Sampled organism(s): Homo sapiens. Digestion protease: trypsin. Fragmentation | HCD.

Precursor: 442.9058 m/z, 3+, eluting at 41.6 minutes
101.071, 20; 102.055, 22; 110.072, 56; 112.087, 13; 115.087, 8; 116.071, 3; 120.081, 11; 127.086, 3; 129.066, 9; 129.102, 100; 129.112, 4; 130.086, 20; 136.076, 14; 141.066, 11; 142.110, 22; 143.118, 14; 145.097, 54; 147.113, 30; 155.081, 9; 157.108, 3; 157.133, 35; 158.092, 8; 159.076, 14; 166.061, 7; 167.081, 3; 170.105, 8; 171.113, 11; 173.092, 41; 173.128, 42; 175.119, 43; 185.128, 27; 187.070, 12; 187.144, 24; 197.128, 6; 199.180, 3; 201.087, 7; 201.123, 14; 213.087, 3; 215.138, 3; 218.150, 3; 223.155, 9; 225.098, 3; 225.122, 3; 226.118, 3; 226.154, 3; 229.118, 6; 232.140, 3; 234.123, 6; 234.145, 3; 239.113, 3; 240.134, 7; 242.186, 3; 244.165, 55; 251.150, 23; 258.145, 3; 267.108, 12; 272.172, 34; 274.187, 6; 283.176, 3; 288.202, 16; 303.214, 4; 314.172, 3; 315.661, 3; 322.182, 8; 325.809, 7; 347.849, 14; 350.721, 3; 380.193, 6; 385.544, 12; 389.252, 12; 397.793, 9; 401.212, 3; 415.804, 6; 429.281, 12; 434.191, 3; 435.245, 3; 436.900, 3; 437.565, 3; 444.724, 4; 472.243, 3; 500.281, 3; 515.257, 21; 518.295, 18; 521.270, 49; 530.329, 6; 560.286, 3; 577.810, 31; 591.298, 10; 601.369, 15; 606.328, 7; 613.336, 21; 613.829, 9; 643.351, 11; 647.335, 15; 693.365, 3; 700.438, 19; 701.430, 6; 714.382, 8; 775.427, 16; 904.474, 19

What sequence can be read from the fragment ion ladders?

For the precursor at m/z 442.9058 in charge state 3+, the neutral mass is 1325.696 Da.

y ladder as read from the C-terminus, with water plus a proton (19.018) as the base:
y1 175.119: +156.101 = R
y2 288.202: +113.083 = L/I
y3 389.252: +101.050 = T
y4 518.295: +129.043 = E
y5 647.335: +129.040 = E
y6 775.427: +128.092 = K
y7 904.474: +129.047 = E
Whole peptide (MH+) minus the last y ion: 422.23 = an unread stretch

Together the steps give <422.23>EKEETLR, with each open stretch written as its mass. Read L as L or I.

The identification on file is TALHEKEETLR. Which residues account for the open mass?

Gap 422.23 -> TALH (422.228)
The whole peptide comes to 1325.694 Da, against 1325.696 measured.

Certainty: confident, 99%
Fragment ions: Imm-E = 102.055 | Imm-H = 110.072 | Imm-R-NH3 = 112.087 | Imm-R = 129.112 | a2 = 145.097 | b2-H2O = 155.081 | y1-H2O = 157.108 | y1-NH3 = 158.092 | b2 = 173.092 | y1 = 175.119 | y2 = 288.202 | y5-NH3++ = 315.661 | y8+++ = 347.849 | int(LHE) = 380.193 | y9+++ = 385.544 | y3 = 389.252 | parent-H2O+++ = 436.900 | y4-H2O = 500.281 | y4 = 518.295 | y8++ = 521.270 | y9++ = 577.810 | y10++ = 613.336 | y5 = 647.335 | y6 = 775.427 | y7 = 904.474